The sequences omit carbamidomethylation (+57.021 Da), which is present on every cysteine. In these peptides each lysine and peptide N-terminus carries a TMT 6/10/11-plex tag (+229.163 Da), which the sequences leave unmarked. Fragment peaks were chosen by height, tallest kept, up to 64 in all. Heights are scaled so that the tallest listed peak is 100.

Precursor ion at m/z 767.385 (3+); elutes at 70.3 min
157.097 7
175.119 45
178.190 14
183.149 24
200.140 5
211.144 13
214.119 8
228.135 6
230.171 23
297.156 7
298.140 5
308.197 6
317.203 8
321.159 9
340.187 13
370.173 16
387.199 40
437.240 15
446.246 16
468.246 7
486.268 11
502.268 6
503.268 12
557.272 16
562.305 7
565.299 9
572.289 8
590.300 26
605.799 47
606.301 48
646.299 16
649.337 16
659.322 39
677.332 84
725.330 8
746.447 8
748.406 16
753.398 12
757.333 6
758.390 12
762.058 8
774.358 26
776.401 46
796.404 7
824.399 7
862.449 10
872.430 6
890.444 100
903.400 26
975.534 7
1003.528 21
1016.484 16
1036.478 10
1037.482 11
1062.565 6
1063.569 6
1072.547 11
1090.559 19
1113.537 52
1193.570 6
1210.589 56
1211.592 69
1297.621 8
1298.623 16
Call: SEGSSVNLSPPLEQCVPDR, probability 99%
Modifications: only the fixed ones; Formula: C93[13C]4H159N26[15N]O35S; Calculated mass: 2299.1317 Da; Explained intensity: 90%; From protein: Prothrombin (F2, P00734); Residues: 199-217; Taxon: Homo sapiens
Matched peaks:
ion	m/z
y1	175.12
int PL-CO	183.15
int NL-CO	200.14
int PL	211.14
int VN	214.12
int NL	228.14
tag ion	230.17
int PPL	308.20
b1	317.20
int PLE	340.19
y3-NH3	370.17
y3	387.20
int PPLE	437.24
b2	446.25
int PLEQ	468.25
y4	486.27
b3	503.27
y9++	557.27
a4	562.31
int PPLEQ	565.30
b4-H2O	572.29
b4	590.30
y10++	605.80
y10++ M+1	606.30
y5	646.30
a5	649.34
b5-H2O	659.32
b5	677.33
int PPLEQC	725.33
a6	748.41
y6-NH3	757.33
b6-H2O	758.39
y6	774.36
b6	776.40
a7	862.45
b7-H2O	872.43
b7	890.44
y7	903.40
a8	975.53
b8	1003.53
y8	1016.48
a9	1062.57
a9 M+1	1063.57
b9-H2O	1072.55
b9	1090.56
y9	1113.54
y10-NH3	1193.57
y10	1210.59
y10 M+1	1211.59
y11	1297.62

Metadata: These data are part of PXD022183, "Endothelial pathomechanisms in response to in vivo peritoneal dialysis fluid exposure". The biological material was derived from Homo sapiens. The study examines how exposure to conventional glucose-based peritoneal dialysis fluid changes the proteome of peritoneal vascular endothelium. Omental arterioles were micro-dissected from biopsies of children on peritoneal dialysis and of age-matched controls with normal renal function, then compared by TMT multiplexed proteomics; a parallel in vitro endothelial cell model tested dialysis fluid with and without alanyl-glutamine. enzyme=trypsin. Precursors were fragmented using HCD; instrument: Q Exactive.